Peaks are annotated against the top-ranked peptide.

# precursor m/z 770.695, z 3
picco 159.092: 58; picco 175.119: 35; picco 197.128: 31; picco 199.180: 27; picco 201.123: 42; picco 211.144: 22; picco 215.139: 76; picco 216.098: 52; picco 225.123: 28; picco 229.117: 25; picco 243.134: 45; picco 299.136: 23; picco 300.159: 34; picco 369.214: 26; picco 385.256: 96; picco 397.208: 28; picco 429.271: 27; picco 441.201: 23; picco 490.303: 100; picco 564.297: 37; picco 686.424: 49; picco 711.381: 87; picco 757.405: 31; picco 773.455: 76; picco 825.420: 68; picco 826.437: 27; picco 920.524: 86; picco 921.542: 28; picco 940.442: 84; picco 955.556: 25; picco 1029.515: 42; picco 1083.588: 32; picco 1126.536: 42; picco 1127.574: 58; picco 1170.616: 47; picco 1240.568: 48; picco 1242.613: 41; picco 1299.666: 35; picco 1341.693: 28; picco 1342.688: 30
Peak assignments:
  159.092 immonium W
  175.119 y1
  216.098 b2
  299.136 b3-18
  385.256 y3
  711.381 y6
  825.420 y7
  940.442 y8
  1126.536 y9
  1240.568 y10
Plausible peptides:
1. TNTYYNSLINWDNPNDPIR (90%)
Modifications: none | Molecular formula: C102H148N28O34 | Intensity explained: 33% | Bonds covered: 8 of 18 | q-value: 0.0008 | Precursor neutral mass: 2309.063 Da | Order not shown by the fragments: T1-N2, T3-I9, P14-D16, P17-I18
Probable co-eluting peptide: EIESYFSPVPVFK/2 at m/z 771.40, with b2 243.134, y4 490.303, y6 686.424, y7 773.455, y8 920.524, y9 1083.588, y10 1170.616, y11 1299.666

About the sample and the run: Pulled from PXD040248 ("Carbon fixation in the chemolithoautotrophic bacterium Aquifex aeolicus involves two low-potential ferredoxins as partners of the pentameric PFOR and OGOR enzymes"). Taxonomy: Aquifex aeolicus. Conditions of this sample: strain: VF5; material: cells; medium: SME mineral medium with thiosulfate under H2/CO2; time: late exponential phase; extract: total protein extract (5% SDS), S-Trap digestion. The sample was digested using trypsin. Data were collected with HCD fragmentation on Q Exactive.